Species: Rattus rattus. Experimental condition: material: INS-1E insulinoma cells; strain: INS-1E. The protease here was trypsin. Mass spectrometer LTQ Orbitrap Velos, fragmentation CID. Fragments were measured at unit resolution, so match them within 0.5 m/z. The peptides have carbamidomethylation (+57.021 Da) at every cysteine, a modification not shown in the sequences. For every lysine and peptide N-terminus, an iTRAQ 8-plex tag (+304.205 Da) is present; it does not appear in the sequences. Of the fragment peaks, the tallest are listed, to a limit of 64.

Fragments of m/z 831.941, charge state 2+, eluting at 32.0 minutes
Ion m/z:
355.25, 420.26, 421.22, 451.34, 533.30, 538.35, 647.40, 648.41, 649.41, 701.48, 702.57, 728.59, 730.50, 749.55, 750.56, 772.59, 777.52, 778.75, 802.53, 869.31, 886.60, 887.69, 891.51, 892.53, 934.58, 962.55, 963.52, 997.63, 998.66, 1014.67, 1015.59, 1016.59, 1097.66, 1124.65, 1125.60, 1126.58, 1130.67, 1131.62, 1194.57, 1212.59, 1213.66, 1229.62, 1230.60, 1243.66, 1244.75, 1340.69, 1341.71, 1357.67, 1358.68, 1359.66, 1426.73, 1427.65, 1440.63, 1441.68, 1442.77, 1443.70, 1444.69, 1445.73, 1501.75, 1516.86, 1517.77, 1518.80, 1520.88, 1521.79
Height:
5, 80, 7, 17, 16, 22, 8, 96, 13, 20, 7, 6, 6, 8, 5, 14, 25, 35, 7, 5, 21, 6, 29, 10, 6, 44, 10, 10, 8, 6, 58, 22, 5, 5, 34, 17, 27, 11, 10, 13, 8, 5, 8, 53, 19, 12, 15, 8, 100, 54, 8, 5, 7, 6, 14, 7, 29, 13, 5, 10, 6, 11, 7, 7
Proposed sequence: DIDENAYSK (secure)
Modified residues: only the fixed ones; Bonds covered: 8 of 8; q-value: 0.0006
Peaks accounted for: y1 = 451.34 | y2 = 538.35 | y3 = 701.48 | y4 = 772.59 | y5 = 886.60 | y6 = 1015.59 | y7 = 1130.67 | y8 = 1243.66 | b1 = 420.26 | b2 = 533.30 | b3 = 648.41 | b4 = 777.52 | b5 = 891.51 | b6 = 962.55 | b7 = 1125.60 | b8 = 1212.59 | y6-H2O = 997.63 | b8-H2O = 1194.57 | a4 = 749.55 | a6 = 934.58 | a7 = 1097.66 | b1 M+1 = 421.22 | b3 M+1 = 649.41 | y3 M+1 = 702.57 | y5 M+1 = 887.69 | b5 M+1 = 892.53 | b6 M+1 = 963.52 | y6 M+1 = 1016.59 | b7 M+1 = 1126.58 | y7 M+1 = 1131.62 | b8 M+1 = 1213.66 | y8 M+1 = 1244.75